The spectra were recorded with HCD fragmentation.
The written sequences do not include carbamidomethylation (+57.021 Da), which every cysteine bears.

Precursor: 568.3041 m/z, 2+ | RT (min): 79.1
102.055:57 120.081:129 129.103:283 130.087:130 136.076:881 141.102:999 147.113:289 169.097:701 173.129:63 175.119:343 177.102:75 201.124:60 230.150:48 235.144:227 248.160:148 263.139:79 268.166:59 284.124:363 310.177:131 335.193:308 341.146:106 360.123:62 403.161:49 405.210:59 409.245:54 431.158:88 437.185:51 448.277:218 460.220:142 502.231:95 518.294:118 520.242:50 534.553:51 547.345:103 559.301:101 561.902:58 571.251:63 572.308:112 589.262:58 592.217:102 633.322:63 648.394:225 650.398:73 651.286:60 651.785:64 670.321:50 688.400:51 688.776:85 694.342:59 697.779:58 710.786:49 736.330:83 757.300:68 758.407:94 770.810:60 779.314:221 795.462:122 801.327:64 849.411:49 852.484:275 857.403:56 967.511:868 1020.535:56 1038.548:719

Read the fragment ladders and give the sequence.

The neutral mass calculated from the precursor m/z 568.3041 and charge 2+ is 1134.594 Da.

y series, read from the C-terminus, beginning at water plus a proton (19.018):
y1 147.113: +128.095 = K
y2 248.160: +101.047 = T
y3 335.193: +87.033 = S
y4 448.277: +113.084 = L/I
y5 547.345: +99.068 = V
y6 648.394: +101.049 = T
y7 795.462: +147.068 = F
y8 852.484: +57.022 = G
y9 967.511: +115.027 = D
y10 1038.548: +71.037 = A
From the last y ion up to MH+: 97.05 = P

b ladder, starting at 1.007 for a proton, read from the N-terminus:
b2 169.097: +168.090 = possibly A + P (order not shown)
b3 284.124: +115.027 = D
b4 341.146: +57.022 = G
b6 589.262: +248.116 = possibly F + T (order not shown)

For the matched peptide, PADGFTVLSTK, the calculated mass is 1134.592 Da. The mass differences alone cannot distinguish L from I.

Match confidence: 0.99
Fragment annotation:
F immonium 120.081
y1-H2O 129.103
y1-NH3 130.087
a2 141.102
y1 147.113
b2 169.097
internal-TV-CO 173.129
internal-TV 201.124
y2-H2O 230.150
y2 248.160
b3 284.124
y3 335.193
b4 341.146
internal-GFTV 405.210
y4 448.277
y5 547.345
p-H2O^2 559.301
b6-H2O 571.251
b6 589.262
y6 648.394
b7-H2O 670.321
y7 795.462
y8 852.484
y9 967.511
y10-H2O 1020.535
y10 1038.548